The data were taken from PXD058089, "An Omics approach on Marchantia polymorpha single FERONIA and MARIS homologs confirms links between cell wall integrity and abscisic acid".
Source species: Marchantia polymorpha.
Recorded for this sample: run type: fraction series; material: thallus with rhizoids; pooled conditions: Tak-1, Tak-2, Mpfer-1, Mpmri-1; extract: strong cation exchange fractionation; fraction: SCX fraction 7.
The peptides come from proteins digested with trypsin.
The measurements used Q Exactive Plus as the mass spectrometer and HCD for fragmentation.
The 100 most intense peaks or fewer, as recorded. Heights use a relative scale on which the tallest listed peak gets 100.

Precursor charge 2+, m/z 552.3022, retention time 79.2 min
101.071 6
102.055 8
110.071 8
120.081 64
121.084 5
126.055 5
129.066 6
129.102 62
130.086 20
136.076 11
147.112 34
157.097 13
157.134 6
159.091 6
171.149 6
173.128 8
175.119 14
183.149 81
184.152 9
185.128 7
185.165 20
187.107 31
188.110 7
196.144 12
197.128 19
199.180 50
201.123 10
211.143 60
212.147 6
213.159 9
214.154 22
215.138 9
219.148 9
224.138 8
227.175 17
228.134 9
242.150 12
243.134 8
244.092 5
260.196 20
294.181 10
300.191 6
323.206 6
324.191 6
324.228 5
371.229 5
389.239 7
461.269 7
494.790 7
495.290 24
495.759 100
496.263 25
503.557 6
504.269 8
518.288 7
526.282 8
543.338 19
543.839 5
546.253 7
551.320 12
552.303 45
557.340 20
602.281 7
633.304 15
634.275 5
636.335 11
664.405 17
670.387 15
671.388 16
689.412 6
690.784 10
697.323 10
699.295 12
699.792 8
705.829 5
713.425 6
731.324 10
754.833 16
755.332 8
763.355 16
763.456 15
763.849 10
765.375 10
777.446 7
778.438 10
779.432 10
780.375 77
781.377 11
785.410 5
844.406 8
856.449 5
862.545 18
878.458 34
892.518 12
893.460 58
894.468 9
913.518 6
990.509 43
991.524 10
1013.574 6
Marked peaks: 147.112: y1 | 260.196: y2 | 389.239: y3 | 504.269: y4 | 633.304: y5 | 780.375: y6 | 893.460: y7 | 990.509: y8 | 495.759: y8^2+ | 211.143: b2 | 324.228: b3 | 844.406: b7 | 129.102: y1-H2O | 130.086: y1-NH3 | 371.229: y3-H2O | 763.355: y6-NH3 | 183.149: a2 | 552.303: p^2+ | 215.138: int(EL-CO) | 243.134: int(EL) | 602.281: int(PLFED) | 731.324: int(PLFEDE) | 102.055: Imm-E | 120.081: Imm-F | 121.084: Imm-F iso1 | 184.152: a2 iso1 | 212.147: b2 iso1 | 496.263: y8^2+ iso1 | 781.377: y6 iso1 | 894.468: y7 iso1
What it could be:
1. IPLFEDELK [0.99]
PTMs: none; Calculated monoisotopic mass: 1102.5910 Da; Mass error: -1.1 ppm; Matched intensity: 51%; Bond coverage: 8 of 8; Stretches of unproven order: none